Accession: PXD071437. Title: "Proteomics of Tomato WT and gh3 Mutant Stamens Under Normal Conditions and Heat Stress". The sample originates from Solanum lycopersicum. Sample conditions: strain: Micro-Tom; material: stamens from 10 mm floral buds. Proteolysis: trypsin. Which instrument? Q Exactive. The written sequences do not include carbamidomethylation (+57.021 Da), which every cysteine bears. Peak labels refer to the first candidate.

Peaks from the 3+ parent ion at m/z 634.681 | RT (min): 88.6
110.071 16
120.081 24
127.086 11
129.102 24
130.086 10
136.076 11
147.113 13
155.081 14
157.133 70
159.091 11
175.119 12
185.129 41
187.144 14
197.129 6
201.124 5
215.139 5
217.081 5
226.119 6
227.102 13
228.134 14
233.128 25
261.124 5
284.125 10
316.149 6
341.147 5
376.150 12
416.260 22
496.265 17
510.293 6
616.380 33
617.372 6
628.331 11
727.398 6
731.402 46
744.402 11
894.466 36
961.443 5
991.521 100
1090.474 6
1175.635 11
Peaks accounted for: 175.119 y1 +R; 416.260 y4 +GAI; 616.380 y6 +SL; 731.402 y7 +D; 894.466 y8 +Y; 991.521 y9 +P; 496.265 y9++; 1175.635 y11 +AL; 185.129 b2 +AL; 628.331 b7; 727.398 b8 +V; 157.133 a2; 201.124 internal-LS; 217.081 internal-SE; 228.134 internal-VAG; 233.128 internal-PY-CO; 261.124 internal-PY; 316.149 internal-SEV; 376.150 internal-PYD; 136.076 immonium Y
Candidate: ALSEVAGVALPYDSLGAIR - firm
Mods: none
Calculated monoisotopic mass: 1901.0258 Da
Cleavages seen: 9 of 18
Protein match: NADH dehydrogenase [ubiquinone] iron-sulfur protein 1, mitochondrial (LOC101263481, A0A3Q7JJ90)
Species: Solanum lycopersicum
Neutral mass: 1901.021 Da